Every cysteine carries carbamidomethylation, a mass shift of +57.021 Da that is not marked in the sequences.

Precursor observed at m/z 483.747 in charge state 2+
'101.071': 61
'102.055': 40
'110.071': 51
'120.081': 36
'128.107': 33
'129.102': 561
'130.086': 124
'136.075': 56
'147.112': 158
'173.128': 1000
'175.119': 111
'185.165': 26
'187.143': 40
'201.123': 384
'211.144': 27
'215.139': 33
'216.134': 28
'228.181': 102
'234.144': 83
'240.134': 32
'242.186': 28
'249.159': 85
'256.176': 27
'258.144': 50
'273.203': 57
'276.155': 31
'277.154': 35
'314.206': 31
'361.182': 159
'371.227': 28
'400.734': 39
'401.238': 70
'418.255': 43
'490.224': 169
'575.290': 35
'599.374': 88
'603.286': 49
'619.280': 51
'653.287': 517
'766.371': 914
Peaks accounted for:
* 175.119 = y1 +R
* 361.182 = y3 +GE
* 490.224 = y4 +E
* 653.287 = y5 +Y
* 766.371 = y6 +I
* 201.123 = b2 +TV
* 314.206 = b3 +I
* 173.128 = a2
* 249.159 = int(IY-CO)
* 277.154 = int(IY)
* 102.055 = Imm-E
* 136.075 = Imm-Y
Suggested sequence: TVIYEGER
Match confidence: 0.99
Modified residues: none
Molecular formula: C42H67N11O15
Intensity explained: 64%
Neutral mass: 965.479 Da

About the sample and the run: Digested with trypsin. MS instrument: Q Exactive HF-X.